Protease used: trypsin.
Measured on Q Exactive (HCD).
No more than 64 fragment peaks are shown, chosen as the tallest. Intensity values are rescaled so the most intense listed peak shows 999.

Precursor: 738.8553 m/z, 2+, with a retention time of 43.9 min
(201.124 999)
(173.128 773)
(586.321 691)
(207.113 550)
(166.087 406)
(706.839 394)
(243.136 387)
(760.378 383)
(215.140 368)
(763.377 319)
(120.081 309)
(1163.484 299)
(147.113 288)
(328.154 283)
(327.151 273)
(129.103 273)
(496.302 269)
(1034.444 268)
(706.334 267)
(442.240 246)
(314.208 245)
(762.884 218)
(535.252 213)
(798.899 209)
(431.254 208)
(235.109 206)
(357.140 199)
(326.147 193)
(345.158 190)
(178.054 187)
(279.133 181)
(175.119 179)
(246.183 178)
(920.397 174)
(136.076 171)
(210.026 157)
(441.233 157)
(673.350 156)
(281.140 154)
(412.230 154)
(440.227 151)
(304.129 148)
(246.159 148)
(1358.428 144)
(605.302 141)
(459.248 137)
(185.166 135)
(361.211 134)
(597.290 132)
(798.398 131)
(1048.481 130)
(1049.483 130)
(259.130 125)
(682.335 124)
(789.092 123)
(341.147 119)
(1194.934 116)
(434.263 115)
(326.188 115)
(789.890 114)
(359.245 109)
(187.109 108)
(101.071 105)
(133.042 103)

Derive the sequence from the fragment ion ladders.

The precursor m/z of 738.8553 at charge 2+ translates to a neutral mass of 1475.696 Da.

y ladder as read from the C-terminus, with water plus a proton (19.018) as the base:
y1 147.113: +128.095 = K
y2 246.183: +99.070 = V
y3 361.211: +115.028 = D
y5 586.321: +225.110 = a gap that may be P + Q (this step gives no order)
y6 673.350: +87.029 = S
y7 760.378: +87.028 = S
y8 920.397: +160.019 = C(+57.02)
y9 1034.444: +114.047 = N
y10 1163.484: +129.040 = E
Last y -> MH+ (whole peptide): 313.22 = residues not identified by this step

b series, reading in from the N-terminus, initial value a proton (1.007):
b2 201.124: +200.117 = a gap that may be L/I + S, or T + V (this step gives no order)
b3 314.208: +113.084 = L/I

That gives (200.117 Da)LENC[Carbamidomethyl]SS(225.110 Da)DVK; these steps do not settle the rest. Leu and Ile weigh the same, so both are written L.

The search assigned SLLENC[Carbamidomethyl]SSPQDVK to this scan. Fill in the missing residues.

SL weighs 200.116, for the gap of 200.117.
PQ weighs 225.111, for the gap of 225.110.
Its calculated mass is 1475.693 Da, and the precursor gives 1475.696.

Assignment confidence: 0.99
Annotated peaks: 101.071 = imm Q | 129.103 = y1-H2O | 133.042 = imm C(cam) | 147.113 = y1 | 173.128 = a2 | 201.124 = b2 | 246.183 = y2 | 314.208 = b3 | 341.147 = int PQD | 361.211 = y3 | 586.321 = y5 | 673.350 = y6 | 760.378 = y7 | 920.397 = y8 | 1034.444 = y9 | 1163.484 = y10